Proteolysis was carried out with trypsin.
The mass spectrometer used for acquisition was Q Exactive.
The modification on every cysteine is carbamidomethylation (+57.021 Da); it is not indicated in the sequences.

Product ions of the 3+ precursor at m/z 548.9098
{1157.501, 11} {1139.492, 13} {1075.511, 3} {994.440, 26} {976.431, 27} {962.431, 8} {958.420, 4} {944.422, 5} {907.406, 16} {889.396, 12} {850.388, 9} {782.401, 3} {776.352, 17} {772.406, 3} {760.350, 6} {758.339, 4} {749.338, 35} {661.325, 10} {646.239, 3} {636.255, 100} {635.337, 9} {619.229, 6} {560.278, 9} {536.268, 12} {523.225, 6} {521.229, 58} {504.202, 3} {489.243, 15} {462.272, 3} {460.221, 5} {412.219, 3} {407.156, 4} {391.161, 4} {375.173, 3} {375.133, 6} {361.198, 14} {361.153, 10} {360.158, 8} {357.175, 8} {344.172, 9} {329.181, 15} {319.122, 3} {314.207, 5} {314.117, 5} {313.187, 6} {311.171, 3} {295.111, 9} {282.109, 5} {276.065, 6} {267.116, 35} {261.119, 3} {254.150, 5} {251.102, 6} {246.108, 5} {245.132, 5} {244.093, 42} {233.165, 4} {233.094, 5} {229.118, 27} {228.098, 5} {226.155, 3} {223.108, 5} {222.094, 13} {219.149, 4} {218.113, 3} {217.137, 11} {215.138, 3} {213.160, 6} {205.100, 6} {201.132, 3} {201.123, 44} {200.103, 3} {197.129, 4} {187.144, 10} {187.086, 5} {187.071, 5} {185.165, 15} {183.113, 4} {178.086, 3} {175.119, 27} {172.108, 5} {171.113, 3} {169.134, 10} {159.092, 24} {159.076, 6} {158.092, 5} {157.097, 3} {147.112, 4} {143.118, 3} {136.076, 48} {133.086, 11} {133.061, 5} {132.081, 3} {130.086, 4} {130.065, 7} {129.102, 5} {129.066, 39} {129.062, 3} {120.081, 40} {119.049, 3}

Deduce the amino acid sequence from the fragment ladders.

The precursor m/z of 548.9098 at charge 3+ translates to a neutral mass of 1643.708 Da.

Here is the y series, read from the C-terminus and starting from water plus a proton (19.018):
y1 175.119: +156.101 = R
y2 361.198: +186.079 = W
y3 521.229: +160.031 = C(+57.02)
y4 636.255: +115.026 = D
y5 749.338: +113.083 = L/I
y6 850.388: +101.050 = T
y7 907.406: +57.018 = G
y8 994.440: +87.034 = S
y9 1157.501: +163.061 = Y
Going from the last y ion to the whole peptide (MH+): 487.21 = residues left unassigned

b ladder, starting at 1.007 for a proton, read from the N-terminus:
b? 129.066: +128.059 = a gap consistent with Q, or A + G
b? 244.093: +115.027 = D
b? 357.175: +113.082 = L/I

Across the two ladders, b 357.175 to the complement of y 1157.501: 131.05 = M

So far the sequence reads {128.059}DLMYSGTLDCWR, with masses in place of the unread parts. Any L could be I.

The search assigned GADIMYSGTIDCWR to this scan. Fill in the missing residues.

GA weighs 128.059, for the gap of 128.059.
The peptide's calculated mass is 1643.707 Da.

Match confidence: 0.99
Peak annotations: 129.07 is b2, 136.08 is immonium Y, 158.09 is y1-NH3, 159.08 is int(GT), 159.09 is immonium W, 175.12 is y1, 187.07 is int(AD), 187.14 is int(TI-CO), 197.13 is int(TI-H2O), 201.12 is int(DI-CO), 215.14 is int(TI), 217.14 is int(IM-CO), 223.11 is int(YS-CO), 228.10 is int(SGT-H2O), 229.12 is int(DI), 244.09 is b3, 245.13 is int(IM), 246.11 is int(SGT), 251.10 is int(YS), 261.12 is y3++, 267.12 is int(MY-CO), 276.07 is int(DC), 295.11 is int(MY), 329.18 is a4, 344.17 is y2-NH3, 357.18 is b4, 360.16 is int(DIM), 361.20 is y2, 375.17 is y5++, 504.20 is y3-NH3, 521.23 is y3, 523.23 is int(DIMY), 619.23 is y4-NH3, 636.26 is y4, 749.34 is y5, 850.39 is y6, 889.40 is y7-H2O, 907.41 is y7, 976.43 is y8-H2O, 994.44 is y8, 1139.49 is y9-H2O, 1157.50 is y9